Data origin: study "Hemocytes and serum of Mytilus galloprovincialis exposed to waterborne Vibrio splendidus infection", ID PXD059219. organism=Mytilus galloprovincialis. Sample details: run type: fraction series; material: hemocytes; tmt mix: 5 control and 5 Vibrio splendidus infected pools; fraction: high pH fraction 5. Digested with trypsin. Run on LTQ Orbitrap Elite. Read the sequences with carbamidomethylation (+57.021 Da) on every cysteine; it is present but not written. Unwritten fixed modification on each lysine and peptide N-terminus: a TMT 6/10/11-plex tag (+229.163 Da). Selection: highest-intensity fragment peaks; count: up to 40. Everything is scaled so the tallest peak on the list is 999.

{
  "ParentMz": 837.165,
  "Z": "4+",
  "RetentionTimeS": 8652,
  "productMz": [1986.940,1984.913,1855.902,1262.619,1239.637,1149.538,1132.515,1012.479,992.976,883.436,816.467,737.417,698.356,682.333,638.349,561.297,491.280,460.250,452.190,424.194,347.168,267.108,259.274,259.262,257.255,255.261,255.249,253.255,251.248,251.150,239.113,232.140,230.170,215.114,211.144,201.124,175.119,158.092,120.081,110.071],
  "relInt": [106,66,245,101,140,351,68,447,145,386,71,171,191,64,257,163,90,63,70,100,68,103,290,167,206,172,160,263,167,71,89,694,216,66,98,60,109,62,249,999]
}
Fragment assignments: 175.119 = y1, 232.140 = y2, 347.168 = y3, 460.250 = y4, 561.297 = y5, 698.356 = y6, 883.436 = y8, 1012.479 = y9, 1149.538 = y10, 1262.619 = y11, 491.280 = b3, 638.349 = b4, 737.417 = b5, 1855.902 = b14, 992.976 = b15 2+, 158.092 = y1-NH3, 215.114 = y2-NH3, 1132.515 = y10-NH3, 1239.637 = b9-NH3, 201.124 = internal VT, 239.113 = internal HT, 251.150 = internal LH, 267.108 = internal HE, 424.194 = internal GQHT, 452.190 = internal HEGQ, 110.071 = immonium H, 120.081 = immonium F, 230.170 = whole tag
Match: GFGFVTFRDPQCVDEVLHEGQHTIDGR - confident
Mods: only the fixed ones
Elemental formula: C144[13C]4H222N41[15N]O45S
Intensity explained: 76%
Bonds covered: 15 of 26
Observed mass: 3344.631 Da
Order taken from the database: G1-G3, T6-D14, G20-Q21